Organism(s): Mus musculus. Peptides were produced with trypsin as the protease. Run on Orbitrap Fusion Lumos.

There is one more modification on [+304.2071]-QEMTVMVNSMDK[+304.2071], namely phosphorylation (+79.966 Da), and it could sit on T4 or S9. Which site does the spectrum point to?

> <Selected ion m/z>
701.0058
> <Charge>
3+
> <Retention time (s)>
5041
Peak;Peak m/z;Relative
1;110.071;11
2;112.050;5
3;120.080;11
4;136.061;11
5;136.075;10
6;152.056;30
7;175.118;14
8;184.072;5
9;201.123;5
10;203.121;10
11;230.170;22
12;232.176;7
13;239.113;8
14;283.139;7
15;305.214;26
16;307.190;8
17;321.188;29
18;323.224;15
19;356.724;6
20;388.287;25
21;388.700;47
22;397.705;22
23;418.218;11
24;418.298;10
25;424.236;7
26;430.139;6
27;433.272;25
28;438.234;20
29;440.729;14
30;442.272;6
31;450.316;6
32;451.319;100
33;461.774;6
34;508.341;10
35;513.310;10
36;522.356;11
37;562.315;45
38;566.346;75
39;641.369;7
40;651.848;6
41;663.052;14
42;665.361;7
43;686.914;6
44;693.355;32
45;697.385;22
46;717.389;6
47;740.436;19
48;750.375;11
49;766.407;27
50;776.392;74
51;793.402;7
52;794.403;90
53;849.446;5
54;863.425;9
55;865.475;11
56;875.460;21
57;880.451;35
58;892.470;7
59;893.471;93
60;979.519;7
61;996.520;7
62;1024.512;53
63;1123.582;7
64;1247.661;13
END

The location is S9: [+304.2071]-QEMTVMVNS[+79.9663]MDK[+304.2071]. Evidence: b4 at 794.403, b5 at 893.471 and b6 at 1024.512. Fits S9. Does not fit T4.

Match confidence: confident
Identified fragments: y1 = 451.319, y2 = 566.346, y3 = 697.385, b1 = 433.272, b2 = 562.315, b3 = 693.355, b4 = 794.403, b5 = 893.471, b6 = 1024.512, b7 = 1123.582, y4-H3PO4 = 766.407, y5-H3PO4 = 880.451, y5-H3PO4++ = 440.729, y6-H3PO4 = 979.519, b4-H2O = 776.392, b5-H2O = 875.460, a3 = 665.361, a5 = 865.475, a6 = 996.520, int(TV) = 201.123, cleaved tag = 305.214